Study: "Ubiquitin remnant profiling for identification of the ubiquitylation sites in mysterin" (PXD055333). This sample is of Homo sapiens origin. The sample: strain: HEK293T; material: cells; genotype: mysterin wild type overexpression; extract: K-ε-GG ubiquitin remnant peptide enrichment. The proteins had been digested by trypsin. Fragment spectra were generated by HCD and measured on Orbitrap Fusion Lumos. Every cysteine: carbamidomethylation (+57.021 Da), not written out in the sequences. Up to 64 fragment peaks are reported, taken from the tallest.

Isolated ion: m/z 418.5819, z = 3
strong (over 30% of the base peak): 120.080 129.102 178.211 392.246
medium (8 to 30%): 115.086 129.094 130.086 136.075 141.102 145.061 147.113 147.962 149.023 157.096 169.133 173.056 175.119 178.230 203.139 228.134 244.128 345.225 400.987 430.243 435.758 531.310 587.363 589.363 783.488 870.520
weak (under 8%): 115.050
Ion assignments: 129.102 -> a2; 157.096 -> b2; 175.119 -> y1; 345.225 -> y3; 392.246 -> y6++; 435.758 -> y7++; 531.310 -> b10-H2O++; 587.363 -> y4; 783.488 -> y6; 870.520 -> y7
Shortlist:
  GVLNSPVK[GG]AVR, probability 0.99
Modifications: a diglycine remnant of ubiquitin on K8
Bonds covered: 6 of 10
Protein: Protein transport protein Sec24C (SEC24C, P53992)
Position in protein: 858-868
Taxon: Homo sapiens
Neutral mass: 1252.724 Da
Order not shown by the fragments: G1-V2, L3-N4, P6-V7, A9-V10